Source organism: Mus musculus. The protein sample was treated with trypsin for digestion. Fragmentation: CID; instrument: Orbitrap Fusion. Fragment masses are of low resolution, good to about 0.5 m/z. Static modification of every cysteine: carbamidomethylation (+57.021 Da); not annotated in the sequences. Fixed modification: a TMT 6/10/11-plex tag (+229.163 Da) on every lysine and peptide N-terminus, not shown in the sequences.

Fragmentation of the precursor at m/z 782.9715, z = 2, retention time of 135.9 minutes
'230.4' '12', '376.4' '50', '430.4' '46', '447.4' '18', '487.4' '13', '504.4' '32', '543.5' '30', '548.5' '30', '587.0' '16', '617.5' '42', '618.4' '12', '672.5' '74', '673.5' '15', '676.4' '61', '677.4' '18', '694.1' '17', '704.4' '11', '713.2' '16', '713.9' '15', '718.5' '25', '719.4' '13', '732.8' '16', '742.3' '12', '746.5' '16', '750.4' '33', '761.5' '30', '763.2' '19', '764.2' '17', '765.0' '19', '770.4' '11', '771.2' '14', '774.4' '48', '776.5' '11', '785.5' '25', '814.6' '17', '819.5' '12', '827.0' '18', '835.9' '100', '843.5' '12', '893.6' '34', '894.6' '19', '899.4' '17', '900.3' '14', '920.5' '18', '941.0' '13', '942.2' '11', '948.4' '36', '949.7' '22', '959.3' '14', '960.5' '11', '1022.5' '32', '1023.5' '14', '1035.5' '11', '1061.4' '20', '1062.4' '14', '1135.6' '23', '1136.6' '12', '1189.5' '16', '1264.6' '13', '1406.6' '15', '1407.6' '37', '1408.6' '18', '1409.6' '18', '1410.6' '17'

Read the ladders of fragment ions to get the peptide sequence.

Precursor: m/z 782.9715; charge: 2+; neutral mass: 1563.928 Da.

The y-ion series, read from the C-terminus, with a start of 19.018 (water plus a proton):
y1 376.4: +357.4 = K(+229.16)
y2 504.4: +128.0 = Q
y3 617.5: +113.1 = L/I
y5 893.6: +276.1 = possibly E + F, or E + M(+15.99), or L/I + Y
y6 1022.5: +128.9 = E
y7 1135.6: +113.1 = L/I
y8 1264.6: +129.0 = E
Last y ion to MH+: 300.3 = A with the terminal +229.16

For the b series, read from the N-terminus and start from a proton (1.007):
b2 430.4: +429.4 = possibly A + E, or L/I + S, or T + V, after taking off the terminal +229.16
b3 543.5: +113.1 = L/I
b4 672.5: +129.0 = E
b5 785.5: +113.0 = L/I
b6 948.4: +162.9 = Y
From the end of the b ladder to the whole peptide (MH+, less water): 598.5 = unidentified residues

The spectrum is assigned to AEIELYLQK, calculated mass 1563.928 Da. The ladders do not distinguish L from I.

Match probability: 99%
Assignments: y1 376.4, b2 430.4, y5²⁺ 447.4, y2-NH3 487.4, y2 504.4, b3 543.5, y3 617.5, y3 M+1 618.4, b4 672.5, b4 M+1 673.5, precursor-H2O²⁺ 774.4, b5 785.5, y5 893.6, y5 M+1 894.6, b6 948.4, y6 1022.5, y6 M+1 1023.5, y7 1135.6, y7 M+1 1136.6, y8 1264.6